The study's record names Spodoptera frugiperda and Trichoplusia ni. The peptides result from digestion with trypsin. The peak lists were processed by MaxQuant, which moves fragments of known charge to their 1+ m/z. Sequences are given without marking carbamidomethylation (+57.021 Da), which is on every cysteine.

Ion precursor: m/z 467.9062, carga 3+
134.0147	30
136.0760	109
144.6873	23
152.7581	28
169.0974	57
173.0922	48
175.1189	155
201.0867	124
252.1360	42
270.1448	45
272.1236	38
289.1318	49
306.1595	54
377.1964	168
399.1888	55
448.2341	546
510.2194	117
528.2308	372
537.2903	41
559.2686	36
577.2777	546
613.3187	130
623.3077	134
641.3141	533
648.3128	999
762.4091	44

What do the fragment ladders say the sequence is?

With m/z 467.9062 and charge 3+, the precursor has a neutral mass of 1400.697 Da.

y series read C-terminus first; origin at water plus a proton (19.018):
y1 175.1189: +156.1011 = R
y2 306.1595: +131.0406 = M
y3 377.1964: +71.0369 = A
y4 448.2341: +71.0377 = A
y5 577.2777: +129.0436 = E
y6 648.3128: +71.0351 = A
End of the y ladder to MH+: 753.39 = an open gap

From the N-terminus, the b series, with one proton (1.007) as its origin:
b2 169.0974: +168.0901 = a gap that fits A + P (order open)
b3 270.1448: +101.0474 = T
b4 399.1888: +129.0440 = E
b5 528.2308: +129.0420 = E
b6 641.3141: +113.0833 = L/I

Across the two ladders, b 641.3141 to the complement of y 648.3128: 113.08 = L/I

Sequence with mass gaps: [168.0901]TEELLAEAAMR. L = Leu or Ile.

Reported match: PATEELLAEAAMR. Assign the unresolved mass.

PA weighs 168.090, for the gap of 168.0901.
Peptide mass: 1400.697 Da (calculated).

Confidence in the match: 99%
Peaks accounted for: y6 (648.31) | y4 (448.23) | y5 (577.28) | b6 (641.31) | b5 (528.23) | y3 (377.20) | y1 (175.12) | b6-H2O (623.31) | a6 (613.32) | internal AE (201.09) | b5-H2O (510.22) | b2 (169.10) | b4 (399.19) | y2 (306.16) | y2-NH3 (289.13) | internal AT (173.09) | b3 (270.14) | b3-H2O (252.14) | internal AEA (272.12) | y5-H2O (559.27)